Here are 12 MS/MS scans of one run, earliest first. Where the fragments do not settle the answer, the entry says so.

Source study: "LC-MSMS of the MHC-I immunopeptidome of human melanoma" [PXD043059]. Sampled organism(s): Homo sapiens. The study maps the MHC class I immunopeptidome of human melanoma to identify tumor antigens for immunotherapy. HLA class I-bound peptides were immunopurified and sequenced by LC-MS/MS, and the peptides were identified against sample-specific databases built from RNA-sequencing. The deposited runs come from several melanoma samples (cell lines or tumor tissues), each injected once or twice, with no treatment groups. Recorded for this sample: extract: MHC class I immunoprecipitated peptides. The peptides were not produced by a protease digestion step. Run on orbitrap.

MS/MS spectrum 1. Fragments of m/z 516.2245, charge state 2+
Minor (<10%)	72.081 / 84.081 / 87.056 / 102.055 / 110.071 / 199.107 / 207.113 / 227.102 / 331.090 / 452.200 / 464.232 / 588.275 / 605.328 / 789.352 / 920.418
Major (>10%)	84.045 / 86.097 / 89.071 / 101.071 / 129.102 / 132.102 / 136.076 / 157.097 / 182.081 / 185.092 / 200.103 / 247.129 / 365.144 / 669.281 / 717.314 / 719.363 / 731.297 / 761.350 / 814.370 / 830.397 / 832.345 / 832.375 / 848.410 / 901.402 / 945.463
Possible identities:
* AGADEGSGPDR | weak
* QAYGTQSNY | very weak
More than one sequence is compatible with the scan.
Marked peaks for the leading candidate:
y(8) 832.345
b(3) 200.103
y(7) 717.314
a(2) 101.071
Imm-E-H2O 84.045
y(9)^2+ 452.200
y(6) 588.275
Imm-E 102.055
Probable co-eluting peptide: SPENRTTDL (2+, m/z 516.75): y(1) 132.102, b(2) 185.092, y(2) 247.129, y(5) 605.328, y(7) 848.410, b(8) 901.402, y(8) 945.463

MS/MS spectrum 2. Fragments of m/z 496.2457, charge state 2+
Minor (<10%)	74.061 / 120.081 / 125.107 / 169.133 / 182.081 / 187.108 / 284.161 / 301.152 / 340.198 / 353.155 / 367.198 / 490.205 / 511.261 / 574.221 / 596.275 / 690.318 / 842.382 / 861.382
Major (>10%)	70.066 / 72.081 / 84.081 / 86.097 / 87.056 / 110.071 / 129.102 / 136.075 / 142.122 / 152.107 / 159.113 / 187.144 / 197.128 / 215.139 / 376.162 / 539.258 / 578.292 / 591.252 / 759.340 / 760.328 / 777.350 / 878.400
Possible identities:
* LTSVTNHGY | very strong
Elemental formula: C43H66N12O15; Explained intensity: 75%; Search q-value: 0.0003
Marked peaks:
Imm-L/I 86.097
y(7) 777.350
a(2) 187.144
y(5) 591.252
y(3) 376.162
b(2) 215.139
Imm-V 72.081
Imm-H 110.071
y(8) 878.400
b(2)-H2O 197.128
Imm-Y 136.075
internal SV-CO 159.113
y(7)-H2O 759.340
y(7)-NH3 760.328
Imm-N 87.056
b(3)-H2O 284.161
y(6) 690.318
y(4) 490.205
internal SV 187.108
y(1) 182.081
y(5)-NH3 574.221
y(8)-NH3 861.382
Imm-T 74.061
internal TNH 353.155

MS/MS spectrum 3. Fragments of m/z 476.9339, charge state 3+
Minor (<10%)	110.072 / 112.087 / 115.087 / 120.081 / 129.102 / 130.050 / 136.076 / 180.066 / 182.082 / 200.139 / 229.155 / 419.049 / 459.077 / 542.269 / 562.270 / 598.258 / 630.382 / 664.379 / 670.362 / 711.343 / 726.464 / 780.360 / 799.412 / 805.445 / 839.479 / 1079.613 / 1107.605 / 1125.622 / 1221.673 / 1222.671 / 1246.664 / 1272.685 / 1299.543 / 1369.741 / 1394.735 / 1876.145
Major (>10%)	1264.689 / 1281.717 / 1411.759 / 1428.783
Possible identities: unidentified

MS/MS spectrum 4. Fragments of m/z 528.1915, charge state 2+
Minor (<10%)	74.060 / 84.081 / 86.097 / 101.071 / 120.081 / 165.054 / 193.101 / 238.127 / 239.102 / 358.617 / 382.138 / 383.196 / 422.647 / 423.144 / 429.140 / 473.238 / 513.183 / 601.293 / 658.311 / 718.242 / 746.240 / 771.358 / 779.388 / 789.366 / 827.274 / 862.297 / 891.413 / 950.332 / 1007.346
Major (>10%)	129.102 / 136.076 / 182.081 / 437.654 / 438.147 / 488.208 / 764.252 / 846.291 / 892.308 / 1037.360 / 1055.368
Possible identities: unassigned

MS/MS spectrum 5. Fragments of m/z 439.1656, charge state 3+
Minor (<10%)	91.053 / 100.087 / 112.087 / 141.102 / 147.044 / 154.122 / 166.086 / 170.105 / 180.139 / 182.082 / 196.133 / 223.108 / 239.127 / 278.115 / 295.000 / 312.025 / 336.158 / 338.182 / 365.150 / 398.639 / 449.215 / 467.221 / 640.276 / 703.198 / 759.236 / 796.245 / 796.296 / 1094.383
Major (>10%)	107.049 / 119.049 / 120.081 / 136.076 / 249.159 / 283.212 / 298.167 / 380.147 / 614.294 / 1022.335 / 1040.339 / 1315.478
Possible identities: no confident match

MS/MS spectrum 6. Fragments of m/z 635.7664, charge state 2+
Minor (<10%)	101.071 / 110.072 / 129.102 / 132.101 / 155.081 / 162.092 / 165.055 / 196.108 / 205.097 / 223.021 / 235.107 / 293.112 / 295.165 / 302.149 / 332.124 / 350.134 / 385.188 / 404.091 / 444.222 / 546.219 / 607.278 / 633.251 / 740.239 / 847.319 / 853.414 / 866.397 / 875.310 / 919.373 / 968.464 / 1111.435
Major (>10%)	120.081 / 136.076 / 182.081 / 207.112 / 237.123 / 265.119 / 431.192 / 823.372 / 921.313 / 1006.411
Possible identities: unassigned

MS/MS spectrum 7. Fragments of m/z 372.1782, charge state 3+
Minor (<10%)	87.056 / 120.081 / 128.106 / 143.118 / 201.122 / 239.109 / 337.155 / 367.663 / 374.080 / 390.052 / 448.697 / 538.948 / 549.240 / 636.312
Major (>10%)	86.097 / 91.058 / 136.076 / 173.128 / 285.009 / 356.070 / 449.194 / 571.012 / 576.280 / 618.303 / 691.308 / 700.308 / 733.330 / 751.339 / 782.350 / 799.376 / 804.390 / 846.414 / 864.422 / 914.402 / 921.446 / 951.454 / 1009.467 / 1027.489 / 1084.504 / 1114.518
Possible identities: not identified

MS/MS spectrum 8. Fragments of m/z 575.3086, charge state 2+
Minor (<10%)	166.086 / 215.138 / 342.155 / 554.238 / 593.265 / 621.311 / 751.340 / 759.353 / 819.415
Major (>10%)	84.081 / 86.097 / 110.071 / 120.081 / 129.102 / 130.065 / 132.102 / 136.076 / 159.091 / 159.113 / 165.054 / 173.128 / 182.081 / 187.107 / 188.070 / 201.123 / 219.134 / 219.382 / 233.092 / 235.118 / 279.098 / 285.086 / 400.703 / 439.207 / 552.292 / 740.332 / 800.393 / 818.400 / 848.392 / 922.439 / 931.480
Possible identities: no reliable match

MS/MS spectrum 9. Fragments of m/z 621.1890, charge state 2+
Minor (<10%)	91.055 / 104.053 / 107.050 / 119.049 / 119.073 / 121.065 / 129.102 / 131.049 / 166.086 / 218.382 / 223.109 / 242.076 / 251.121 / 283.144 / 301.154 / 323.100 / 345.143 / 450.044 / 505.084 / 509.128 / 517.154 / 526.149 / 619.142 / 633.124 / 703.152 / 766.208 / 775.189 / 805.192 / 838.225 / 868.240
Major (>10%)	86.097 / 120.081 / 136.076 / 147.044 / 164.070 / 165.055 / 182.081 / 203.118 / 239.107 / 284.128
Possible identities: unassigned

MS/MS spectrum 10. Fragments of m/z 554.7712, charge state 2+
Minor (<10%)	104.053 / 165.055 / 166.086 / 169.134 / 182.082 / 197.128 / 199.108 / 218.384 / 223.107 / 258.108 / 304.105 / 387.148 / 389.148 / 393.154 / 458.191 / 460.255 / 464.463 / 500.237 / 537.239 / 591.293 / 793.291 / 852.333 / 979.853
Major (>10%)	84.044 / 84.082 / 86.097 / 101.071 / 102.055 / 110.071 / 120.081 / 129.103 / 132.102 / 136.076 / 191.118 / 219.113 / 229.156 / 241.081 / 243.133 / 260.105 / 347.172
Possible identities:
* AFQIMQEEL | strong
Elemental formula: C49H77N11O16S; Explained intensity: 71%; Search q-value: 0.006
Marked peaks:
Imm-L/I 86.097
Imm-F 120.081
y(1) 132.102
b(3) 347.172
Imm-Q 101.071
y(2)-H2O 243.133
Imm-E 102.055
Imm-E-H2O 84.044
a(2) 191.118
internal MQ 260.105
b(2) 219.113
b(4) 460.255
Imm-M 104.053
b(5) 591.293
internal QEE 387.148
internal MQE 389.148
y(4)-H2O 500.237
internal QE 258.108

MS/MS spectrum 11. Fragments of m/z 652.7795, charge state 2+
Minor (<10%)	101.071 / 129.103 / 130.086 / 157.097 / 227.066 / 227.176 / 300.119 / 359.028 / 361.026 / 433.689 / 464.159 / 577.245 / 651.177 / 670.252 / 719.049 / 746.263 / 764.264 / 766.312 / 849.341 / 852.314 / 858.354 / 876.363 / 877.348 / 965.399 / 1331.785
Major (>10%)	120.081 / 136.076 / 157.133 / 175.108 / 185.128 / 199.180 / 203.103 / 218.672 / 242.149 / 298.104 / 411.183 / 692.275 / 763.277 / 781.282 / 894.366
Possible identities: unidentified

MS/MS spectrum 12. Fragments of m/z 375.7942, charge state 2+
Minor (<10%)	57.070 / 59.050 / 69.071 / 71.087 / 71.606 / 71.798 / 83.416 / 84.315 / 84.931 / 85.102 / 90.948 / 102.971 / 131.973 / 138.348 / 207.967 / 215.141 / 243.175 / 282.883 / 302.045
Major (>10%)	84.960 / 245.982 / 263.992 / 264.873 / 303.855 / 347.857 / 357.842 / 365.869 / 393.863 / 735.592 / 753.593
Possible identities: unidentified